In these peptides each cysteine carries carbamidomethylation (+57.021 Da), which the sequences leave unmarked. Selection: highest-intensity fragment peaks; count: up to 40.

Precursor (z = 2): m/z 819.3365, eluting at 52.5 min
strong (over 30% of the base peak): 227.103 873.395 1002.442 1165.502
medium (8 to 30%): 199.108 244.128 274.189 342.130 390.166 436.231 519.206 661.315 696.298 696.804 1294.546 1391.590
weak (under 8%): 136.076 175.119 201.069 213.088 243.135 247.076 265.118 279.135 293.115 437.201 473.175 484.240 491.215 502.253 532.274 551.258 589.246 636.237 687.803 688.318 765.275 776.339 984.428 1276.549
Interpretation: MDPEYEPDEEEVR
ID confidence: 0.99
Mods: none
Explained intensity: 86%
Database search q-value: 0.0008
Protein's organism: Danio rerio
Neutral mass: 1636.658 Da
Order not shown by the fragments: M1-D2
Identified fragments:
m/z 136.076: immonium Y
m/z 175.119: y1
m/z 199.108: internal PE-28
m/z 213.088: internal DP
m/z 227.103: internal PE
m/z 247.076: b2
m/z 265.118: internal EY-28
m/z 274.189: y2
m/z 293.115: internal EY
m/z 342.130: internal DPE
m/z 390.166: internal PEY
m/z 437.201: y7^2
m/z 473.175: b4
m/z 519.206: internal PEYE
m/z 532.274: y4
m/z 636.237: b5
m/z 661.315: y5
m/z 696.298: y11^2
m/z 696.804: y11^2 isotope
m/z 765.275: b6
m/z 776.339: y6
m/z 873.395: y7
m/z 984.428: y8-18
m/z 1002.442: y8
m/z 1165.502: y9
m/z 1276.549: y10-18
m/z 1294.546: y10
m/z 1391.590: y11

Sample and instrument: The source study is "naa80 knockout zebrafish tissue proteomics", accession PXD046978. Species: Danio rerio. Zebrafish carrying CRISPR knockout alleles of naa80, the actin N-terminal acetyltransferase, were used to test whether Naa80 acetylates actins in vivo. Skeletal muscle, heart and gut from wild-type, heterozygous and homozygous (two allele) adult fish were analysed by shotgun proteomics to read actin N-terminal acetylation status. Sample details: material: gut; genotype: wild type. Proteolytic enzyme: trypsin. The mass spectrometer used was Orbitrap Exploris 480, with HCD as the fragmentation method.